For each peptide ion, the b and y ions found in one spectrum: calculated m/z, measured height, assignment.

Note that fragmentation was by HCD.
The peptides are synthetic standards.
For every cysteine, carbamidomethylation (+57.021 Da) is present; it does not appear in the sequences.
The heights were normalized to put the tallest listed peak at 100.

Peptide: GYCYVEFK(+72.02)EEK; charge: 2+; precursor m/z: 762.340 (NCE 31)
147.113	29	y1
221.092	50	b2
276.155	24	y2
381.123	40	b3
405.198	24	y3
490.750	1	y7²⁺
544.186	2	b4
605.314	34	y4
643.254	1	b5
752.383	45	y5
881.425	100	y6
919.365	1	b7
980.494	90	y7
1143.557	73	y8

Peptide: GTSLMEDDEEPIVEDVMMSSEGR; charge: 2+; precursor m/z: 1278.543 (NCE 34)
159.076	5	b2
175.119	19	y1
232.140	42	y2
246.108	11	b3
359.193	19	b4
361.183	8	y3
448.215	19	y4
535.247	42	y5
666.288	36	y6
797.328	35	y7
896.396	66	y8
1011.423	29	y9
1140.466	40	y10
1239.534	33	y11
1449.671	100	y13
1578.714	14	y14
1822.783	8	y16

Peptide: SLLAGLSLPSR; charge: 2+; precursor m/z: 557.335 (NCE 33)
175.119	11	y1
201.123	69	b2
262.151	1	y2
314.207	28	b3
359.204	22	y3
385.245	4	b4
442.266	5	b5
472.288	12	y4
555.350	2	b6
559.320	54	y5
672.404	15	y6
729.425	100	y7
800.462	97	y8
913.547	42	y9

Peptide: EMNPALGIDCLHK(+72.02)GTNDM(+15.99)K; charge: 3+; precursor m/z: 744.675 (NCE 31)
147.113	53	y1
261.090	63	b2
294.148	100	y2
341.147	5	y6²⁺
375.133	47	b3
409.175	66	y3
441.205	57	y7²⁺
472.186	7	b4
523.218	6	y4
543.223	12	b5
624.266	6	y5
646.292	3	y10²⁺
656.307	22	b6
681.287	72	y6
713.329	20	b7
826.413	2	b8
880.919	5	y15²⁺
881.403	62	y7
1018.462	30	y8
1351.613	2	b12
1576.709	2	y13

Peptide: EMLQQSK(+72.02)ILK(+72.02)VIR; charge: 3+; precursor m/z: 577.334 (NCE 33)
175.119	21	y1
261.090	9	b2
288.203	16	y2
294.197	3	y4²⁺
350.739	10	y5²⁺
374.174	3	b3
387.271	30	y3
407.281	1	y6²⁺
502.233	5	b4
507.340	1	y7²⁺
587.388	63	y4
630.292	9	b5
700.472	100	y5
717.324	5	b6
813.556	64	y6
917.440	5	b7
1013.672	9	y7
1030.524	3	b8
1100.704	8	y8
1143.608	1	b9
1228.762	4	y9

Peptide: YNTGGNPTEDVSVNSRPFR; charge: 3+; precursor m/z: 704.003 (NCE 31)
175.119	12	y1
278.114	7	b2
379.161	1	b3
419.240	1	y3
481.762	1	y8²⁺
531.296	6	y9²⁺
588.810	2	y10²⁺
607.247	1	b6
653.331	2	y11²⁺
662.373	1	y5
703.855	100	y12²⁺
752.381	19	y13²⁺
809.403	2	y14²⁺
837.913	2	y15²⁺
866.424	7	y16²⁺
916.948	13	y17²⁺
973.969	4	y18²⁺
1061.585	1	y9
1176.612	1	y10
1235.517	1	b12
1305.655	1	y11

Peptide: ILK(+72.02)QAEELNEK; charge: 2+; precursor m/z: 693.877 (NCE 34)
147.113	11	y1
227.175	19	b2
276.155	9	y2
390.198	29	y3
427.292	34	b3
503.282	25	y4
555.350	2	b4
580.793	19	y9²⁺
626.387	2	b5
632.325	23	y5
637.335	6	y10²⁺
761.368	30	y6
832.405	100	y7
884.472	2	b7
960.463	63	y8
1160.579	72	y9
1273.663	10	y10

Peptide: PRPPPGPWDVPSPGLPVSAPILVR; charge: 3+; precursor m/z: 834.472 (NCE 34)
175.119	14	y1
254.161	25	b2
274.187	1	y2
350.200	1	b7²⁺
476.303	9	y9²⁺
500.754	16	b9²⁺
550.288	5	b10²⁺
597.408	13	y5
598.814	2	b11²⁺
602.341	5	b6
609.882	4	y12²⁺
642.330	2	b12²⁺
668.445	7	y6
719.367	3	b14²⁺
755.477	34	y7
775.909	2	b15²⁺
854.546	10	y8
885.473	2	b8
951.599	100	y9
1000.500	49	b9
1064.683	3	y10
1076.102	3	y21²⁺
1099.568	23	b10
1121.704	6	y11
1124.628	3	y22²⁺
1218.757	14	y12
1283.653	6	b12
1305.789	5	y13
1402.842	21	y14
1437.727	4	b14
1550.811	9	b15

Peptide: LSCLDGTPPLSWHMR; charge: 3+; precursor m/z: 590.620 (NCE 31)
175.119	34	y1
201.123	40	b2
222.113	3	y3²⁺
306.159	7	y2
361.154	11	b3
443.218	12	y3
463.737	16	y7²⁺
474.238	2	b4
512.263	100	y8²⁺
562.787	1	y9²⁺
589.265	5	b5
629.298	10	y4
648.811	5	y11²⁺
705.353	7	y12²⁺
716.330	22	y5
828.885	4	y14²⁺
829.414	20	y6
926.466	38	y7
1023.519	47	y8
1181.588	3	y10
1296.615	4	y11

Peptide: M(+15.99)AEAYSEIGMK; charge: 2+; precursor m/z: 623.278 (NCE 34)
147.113	100	y1
219.080	76	b2
278.153	12	y2
335.175	60	y3
348.122	49	b3
419.159	8	b4
448.259	53	y4
577.301	18	y5
664.333	56	y6
827.397	55	y7
898.434	67	y8
968.403	15	b9
1027.476	54	y9
1098.514	14	y10

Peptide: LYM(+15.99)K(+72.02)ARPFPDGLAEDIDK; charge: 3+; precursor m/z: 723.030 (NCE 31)
147.113	17	y1
262.140	9	y2
277.155	100	b2
375.224	6	y3
424.190	3	b3
474.752	3	b7²⁺
490.251	3	y4
610.296	5	y11²⁺
624.306	1	b4
682.837	11	b11²⁺
690.330	16	y6
695.343	1	b5
736.873	7	y13²⁺
772.391	12	y14²⁺
803.415	1	y7
851.444	3	b6
860.436	10	y8
872.449	10	y15²⁺
945.967	12	y16²⁺
1027.499	10	y17²⁺
1072.516	9	y10
1316.637	1	y12
1364.667	3	b11

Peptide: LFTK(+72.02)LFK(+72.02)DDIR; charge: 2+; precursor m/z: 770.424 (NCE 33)
175.119	46	y1
261.160	91	b2
288.203	100	y2
362.207	10	b3
403.230	30	y3
518.257	15	y4
562.324	11	b4
718.373	57	y5
865.441	82	y6
978.525	69	y7
1178.642	19	y8
1279.689	10	y9